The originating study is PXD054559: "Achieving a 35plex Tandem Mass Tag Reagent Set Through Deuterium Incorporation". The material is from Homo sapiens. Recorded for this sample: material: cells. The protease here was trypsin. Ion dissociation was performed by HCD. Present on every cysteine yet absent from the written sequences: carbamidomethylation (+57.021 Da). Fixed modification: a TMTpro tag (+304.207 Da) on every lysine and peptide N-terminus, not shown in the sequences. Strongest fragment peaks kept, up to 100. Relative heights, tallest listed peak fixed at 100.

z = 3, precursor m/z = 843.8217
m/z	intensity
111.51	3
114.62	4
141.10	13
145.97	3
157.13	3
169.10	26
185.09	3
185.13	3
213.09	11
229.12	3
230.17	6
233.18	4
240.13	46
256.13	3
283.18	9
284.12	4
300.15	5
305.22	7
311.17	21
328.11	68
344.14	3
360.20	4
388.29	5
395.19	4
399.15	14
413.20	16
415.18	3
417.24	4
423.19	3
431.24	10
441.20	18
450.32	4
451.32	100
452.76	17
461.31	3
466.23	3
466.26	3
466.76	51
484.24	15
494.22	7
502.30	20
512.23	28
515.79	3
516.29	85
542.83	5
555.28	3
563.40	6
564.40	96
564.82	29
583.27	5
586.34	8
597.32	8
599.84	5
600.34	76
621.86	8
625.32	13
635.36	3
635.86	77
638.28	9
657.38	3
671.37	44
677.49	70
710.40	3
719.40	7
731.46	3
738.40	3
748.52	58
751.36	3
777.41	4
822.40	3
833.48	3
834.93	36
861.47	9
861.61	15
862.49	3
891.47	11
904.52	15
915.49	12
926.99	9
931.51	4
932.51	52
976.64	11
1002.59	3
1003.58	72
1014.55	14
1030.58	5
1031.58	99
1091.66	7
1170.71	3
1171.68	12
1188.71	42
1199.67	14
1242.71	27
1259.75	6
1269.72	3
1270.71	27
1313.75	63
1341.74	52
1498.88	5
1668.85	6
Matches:
1. REEAAAVPAAAPDDLALLK [secure, 99%]
Molecular formula: C100[13C]14H191N25[15N]4O34 | Bonds covered: 16 of 18 | Source protein: Protein LYRIC (MTDH, Q86UE4) | Position in protein: 89-107 | Organism: Homo sapiens | Precursor neutral mass: 2528.443 Da | Order taken from the database: none
Fragment matches: 141.10 [int. PA-CO], 157.13 [int. LA-CO], 169.10 [int. PA], 185.09 [int. PD-CO], 185.13 [int. LA], 213.09 [int. PD], 229.12 [int. DL], 240.13 [int. PAA], 284.12 [int. APD], 300.15 [int. DLA], 305.22 [tag ion], 311.17 [int. PAAA], 328.11 [int. PDD], 344.14 [int. DDL], 360.20 [b3^2], 399.15 [int. APDD], 415.18 [int. DDLA], 431.24 [b5^2], 441.20 [int. PDDL], 451.32 [y1], 461.31 [b1], 466.76 [b6^2], 512.23 [int. PDDLA], 516.29 [b7^2], 564.40 [y2], 564.82 [b8^2], 600.34 [b9^2], 625.32 [int. PDDLAL], 635.86 [b10^2], 671.37 [b11^2], 677.49 [y3], 719.40 [b3], 748.52 [y4], 777.41 [b13^2], 833.48 [a5], 834.93 [b14^2], 861.47 [b5], 861.61 [y5], 891.47 [b15^2], 904.52 [a6], 915.49 [b6-NH3], 926.99 [b16^2], 932.51 [b6], 976.64 [y6], 1003.58 [a7], 1014.55 [b7-NH3], 1031.58 [b7], 1091.66 [y7], 1170.71 [y8-H2O], 1171.68 [a9], 1188.71 [y8], 1199.67 [b9], 1242.71 [a10], 1259.75 [y9], 1270.71 [b10], 1313.75 [a11], 1341.74 [b11], 1498.88 [y12], 1668.85 [b14]